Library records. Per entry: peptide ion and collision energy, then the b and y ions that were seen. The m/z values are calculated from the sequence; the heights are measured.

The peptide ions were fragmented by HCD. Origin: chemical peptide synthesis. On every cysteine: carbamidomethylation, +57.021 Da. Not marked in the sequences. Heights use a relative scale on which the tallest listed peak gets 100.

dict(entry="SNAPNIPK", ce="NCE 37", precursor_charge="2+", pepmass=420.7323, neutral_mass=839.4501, data=[(147.113,17,"y(1)"),(202.082,77,"b(2)"),(244.166,100,"y(2)"),(273.119,5,"b(3)"),(284.676,9,"y(5)++"),(357.250,10,"y(3)"),(471.293,6,"y(4)"),(568.345,22,"y(5)"),(639.382,8,"y(6)")])

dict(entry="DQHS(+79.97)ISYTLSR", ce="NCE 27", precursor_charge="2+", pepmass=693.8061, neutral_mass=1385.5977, data=[(175.119,5,"y(1)"),(244.093,5,"b(2)"),(262.151,9,"y(2)"),(375.235,7,"y(3)"),(381.152,25,"b(3)"),(476.283,13,"y(4)"),(548.150,5,"b(4)"),(572.263,100,"y(9)++"),(636.293,30,"y(10)++"),(639.346,15,"y(5)"),(661.234,4,"b(5)"),(726.378,52,"y(6)"),(748.266,3,"b(6)"),(839.462,18,"y(7)"),(911.329,2,"b(7)"),(1006.461,24,"y(8)"),(1012.377,1,"b(8)"),(1125.461,2,"b(9)"),(1143.519,5,"y(9)")])

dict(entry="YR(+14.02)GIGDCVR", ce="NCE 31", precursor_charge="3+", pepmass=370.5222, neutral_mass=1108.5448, data=[(167.597,1,"b(2)++"),(175.119,55,"y(1)"),(196.108,4,"b(3)++"),(217.613,7,"y(3)++"),(274.187,47,"y(2)"),(275.126,4,"y(4)++"),(334.187,16,"b(2)"),(391.209,61,"b(3)"),(434.218,100,"y(3)"),(473.748,5,"y(8)++"),(504.293,17,"b(4)"),(549.245,30,"y(4)"),(561.314,19,"b(5)"),(606.266,83,"y(5)"),(676.341,19,"b(6)")])

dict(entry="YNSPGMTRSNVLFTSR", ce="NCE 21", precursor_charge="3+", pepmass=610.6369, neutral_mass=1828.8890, data=[(278.114,37,"b(2)"),(363.199,2,"y(3)"),(365.146,20,"b(3)"),(510.267,7,"y(4)"),(540.301,2,"y(9)++"),(590.825,5,"y(10)++"),(604.280,6,"b(11)++"),(623.351,6,"y(5)"),(656.346,2,"y(11)++"),(660.822,2,"b(12)++"),(684.856,10,"y(12)++"),(722.420,2,"y(6)"),(733.383,100,"y(13)++"),(776.899,89,"y(14)++"),(833.920,14,"y(15)++")])

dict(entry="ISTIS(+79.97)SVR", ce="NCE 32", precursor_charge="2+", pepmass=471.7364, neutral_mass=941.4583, data=[(175.119,100,"y(1)"),(201.123,80,"b(2)"),(274.187,74,"y(2)"),(302.171,10,"b(3)"),(321.155,8,"y(5)++"),(528.218,40,"y(4)"),(641.302,39,"y(5)"),(742.349,54,"y(6)"),(829.382,81,"y(7)")])

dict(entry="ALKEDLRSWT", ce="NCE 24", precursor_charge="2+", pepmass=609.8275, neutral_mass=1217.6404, data=[(120.066,20,"y(1)"),(517.767,100,"y(8)++"),(906.432,20,"y(7)"),(1034.526,40,"y(8)")])

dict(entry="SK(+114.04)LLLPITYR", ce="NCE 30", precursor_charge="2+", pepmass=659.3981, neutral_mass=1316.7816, data=[(175.119,4,"y(1)"),(330.177,24,"b(2)"),(338.182,2,"y(2)"),(439.230,5,"y(3)"),(443.261,29,"b(3)"),(552.314,2,"y(4)"),(556.345,20,"b(4)"),(615.882,4,"y(9)++"),(649.367,100,"y(5)"),(669.429,22,"b(5)"),(762.451,48,"y(6)"),(875.535,69,"y(7)"),(879.566,1,"b(7)"),(988.619,88,"y(8)")])

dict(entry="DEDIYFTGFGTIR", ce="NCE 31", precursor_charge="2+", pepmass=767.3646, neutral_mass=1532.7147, data=[(175.119,10,"y(1)"),(245.077,34,"b(2)"),(360.104,100,"b(3)"),(389.251,2,"y(3)"),(446.272,8,"y(4)"),(473.188,10,"b(4)"),(593.341,5,"y(5)"),(650.362,23,"y(6)"),(751.410,38,"y(7)"),(898.478,56,"y(8)"),(1061.542,80,"y(9)"),(1174.625,7,"y(10)"),(1289.652,9,"y(11)")])

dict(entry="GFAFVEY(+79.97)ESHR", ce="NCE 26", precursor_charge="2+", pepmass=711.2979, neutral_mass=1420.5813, data=[(175.119,17,"y(1)"),(205.097,34,"b(2)"),(276.134,76,"b(3)"),(312.178,3,"y(2)"),(399.210,4,"y(3)"),(423.203,30,"b(4)"),(450.666,6,"y(6)++"),(500.200,22,"y(7)++"),(522.271,11,"b(5)"),(528.253,12,"y(4)"),(573.734,78,"y(8)++"),(609.253,70,"y(9)++"),(651.314,7,"b(6)"),(682.787,10,"y(10)++"),(771.282,42,"y(5)"),(900.325,100,"y(6)"),(999.393,100,"y(7)"),(1146.462,39,"y(8)"),(1217.499,16,"y(9)"),(1247.477,4,"b(10)")])

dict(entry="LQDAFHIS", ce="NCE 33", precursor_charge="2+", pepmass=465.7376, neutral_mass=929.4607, data=[(106.050,6,"y(1)"),(110.071,100,"imm(H)"),(219.134,15,"y(2)"),(242.150,45,"b(2)"),(287.653,4,"y(5)++"),(356.193,68,"y(3)"),(356.674,8,"b(6)++"),(357.177,14,"b(3)"),(428.214,5,"b(4)"),(503.261,22,"y(4)"),(574.298,19,"y(5)"),(575.282,8,"b(5)"),(689.325,51,"y(6)"),(712.341,22,"b(6)"),(817.384,14,"y(7)")])

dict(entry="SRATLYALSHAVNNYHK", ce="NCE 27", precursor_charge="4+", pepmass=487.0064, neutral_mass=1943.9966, data=[(147.113,10,"y(1)"),(284.172,5,"y(2)"),(315.178,6,"b(3)"),(346.690,4,"b(6)++"),(357.177,2,"y(9)+++"),(382.208,2,"b(7)++"),(394.872,4,"y(10)+++"),(416.225,59,"b(4)"),(418.551,6,"y(11)+++"),(423.217,1,"y(7)++"),(447.235,2,"y(3)"),(472.905,22,"y(12)+++"),(482.267,7,"b(9)++"),(491.746,15,"y(8)++"),(529.309,95,"b(5)"),(535.262,28,"y(9)++"),(550.796,1,"b(10)++"),(561.278,3,"y(4)"),(586.315,4,"b(11)++"),(591.804,43,"y(10)++"),(627.323,100,"y(11)++"),(675.321,6,"y(5)"),(692.373,16,"b(6)"),(708.855,60,"y(12)++"),(763.410,5,"b(7)"),(765.397,4,"y(13)++"),(774.389,5,"y(6)"),(845.426,7,"y(7)"),(982.485,2,"y(8)"),(1069.517,1,"y(9)")])

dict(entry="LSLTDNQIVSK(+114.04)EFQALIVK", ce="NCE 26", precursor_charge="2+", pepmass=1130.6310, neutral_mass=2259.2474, data=[(147.113,8,"y(1)"),(246.181,26,"y(2)"),(359.265,39,"y(3)"),(415.255,10,"b(4)"),(472.349,25,"y(4)"),(530.282,10,"b(5)"),(543.386,25,"y(5)"),(644.325,10,"b(6)"),(671.445,15,"y(6)"),(772.384,29,"b(7)"),(818.513,20,"y(7)"),(865.994,22,"y(14)++"),(885.468,42,"b(8)"),(923.507,21,"y(15)++"),(947.556,33,"y(8)"),(951.502,11,"b(16)++"),(974.031,26,"y(16)++"),(984.536,40,"b(9)"),(1008.044,11,"b(17)++"),(1030.573,20,"y(17)++"),(1057.578,9,"b(18)++"),(1074.089,45,"y(18)++"),(1189.694,21,"y(9)"),(1276.726,100,"y(10)"),(1375.794,75,"y(11)"),(1488.878,30,"y(12)")])

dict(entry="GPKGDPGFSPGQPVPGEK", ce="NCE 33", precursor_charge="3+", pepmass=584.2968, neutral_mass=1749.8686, data=[(147.113,4,"y(1)"),(155.081,12,"b(2)"),(276.155,2,"y(2)"),(276.642,1,"b(6)++"),(283.176,4,"b(3)"),(305.153,2,"b(7)++"),(313.679,3,"y(6)++"),(333.177,5,"y(3)"),(340.198,1,"b(4)"),(378.687,4,"b(8)++"),(422.203,6,"b(9)++"),(430.230,100,"y(4)"),(454.745,22,"y(9)++"),(455.225,21,"b(5)"),(498.261,4,"y(10)++"),(529.298,3,"y(5)"),(552.278,2,"b(6)"),(563.270,3,"b(12)++"),(609.299,29,"b(7)"),(626.351,48,"y(6)"),(738.367,4,"b(16)++"),(754.409,2,"y(7)"),(756.367,18,"b(8)"),(811.431,12,"y(8)"),(843.400,22,"b(9)"),(908.484,18,"y(9)"),(995.516,3,"y(10)"),(997.474,1,"b(11)"),(1125.532,2,"b(12)")])

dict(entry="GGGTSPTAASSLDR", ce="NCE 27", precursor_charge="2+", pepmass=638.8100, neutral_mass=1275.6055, data=[(172.072,2,"b(3)"),(175.119,4,"y(1)"),(273.119,7,"b(4)"),(290.146,2,"y(2)"),(360.151,12,"b(5)"),(403.230,1,"y(3)"),(459.238,39,"y(9)++"),(490.262,5,"y(4)"),(502.754,15,"y(10)++"),(558.252,1,"b(7)"),(577.294,13,"y(5)"),(629.289,3,"b(8)"),(648.331,19,"y(6)"),(700.326,2,"b(9)"),(719.368,13,"y(7)"),(820.416,10,"y(8)"),(917.469,100,"y(9)"),(1004.501,21,"y(10)")])